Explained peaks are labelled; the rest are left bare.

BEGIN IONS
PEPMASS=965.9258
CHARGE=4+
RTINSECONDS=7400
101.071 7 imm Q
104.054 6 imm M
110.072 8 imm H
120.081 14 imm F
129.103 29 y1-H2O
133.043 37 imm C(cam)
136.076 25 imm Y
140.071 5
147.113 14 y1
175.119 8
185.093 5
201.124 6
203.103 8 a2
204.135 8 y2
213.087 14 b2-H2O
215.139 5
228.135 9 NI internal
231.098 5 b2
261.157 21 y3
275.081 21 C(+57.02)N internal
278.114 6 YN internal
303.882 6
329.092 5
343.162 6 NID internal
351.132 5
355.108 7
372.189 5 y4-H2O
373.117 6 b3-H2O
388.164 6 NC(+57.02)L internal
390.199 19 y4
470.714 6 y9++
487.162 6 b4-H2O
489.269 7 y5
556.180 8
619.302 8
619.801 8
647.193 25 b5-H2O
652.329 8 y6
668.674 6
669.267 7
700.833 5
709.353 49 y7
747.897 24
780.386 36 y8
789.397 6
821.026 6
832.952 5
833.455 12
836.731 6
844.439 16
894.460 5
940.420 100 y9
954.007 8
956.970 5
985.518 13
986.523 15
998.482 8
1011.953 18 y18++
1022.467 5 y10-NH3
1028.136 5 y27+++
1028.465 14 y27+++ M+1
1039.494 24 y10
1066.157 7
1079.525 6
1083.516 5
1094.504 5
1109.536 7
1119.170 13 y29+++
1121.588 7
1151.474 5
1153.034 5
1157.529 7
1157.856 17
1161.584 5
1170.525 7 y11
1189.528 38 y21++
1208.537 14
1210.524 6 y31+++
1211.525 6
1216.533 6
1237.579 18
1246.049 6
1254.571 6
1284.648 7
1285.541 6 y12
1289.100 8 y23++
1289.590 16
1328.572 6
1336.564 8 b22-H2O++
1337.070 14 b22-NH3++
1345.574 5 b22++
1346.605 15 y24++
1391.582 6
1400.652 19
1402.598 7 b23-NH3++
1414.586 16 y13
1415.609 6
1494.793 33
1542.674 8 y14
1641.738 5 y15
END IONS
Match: ETC(+57.02)NC(+57.02)LYNIDAKPEEPHFVQEDMVC(+57.02)AGYVEGGK selected as M+1 [highly likely, 90%]
Mods: carbamidomethylation on C3, carbamidomethylation on C5 and carbamidomethylation on C25
Elemental formula: C164H247N43O57S4
Cleavages seen: 22 of 32
Precursor neutral mass: 3859.674 Da (M+1 peak)
Order taken from the database: E1-T2, C3-N4, C5-L6, Y7-I9, A11-K12, P13-E15, P16-F18

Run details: The origin of the sample is Homo sapiens. Conditions of this sample: material: stimulated saliva; extract: LysC and trypsin digest; method: nano-LC C18 reversed phase, Q Exactive HF, top12 DDA HCD. Digested with trypsin. Fragmentation by HCD.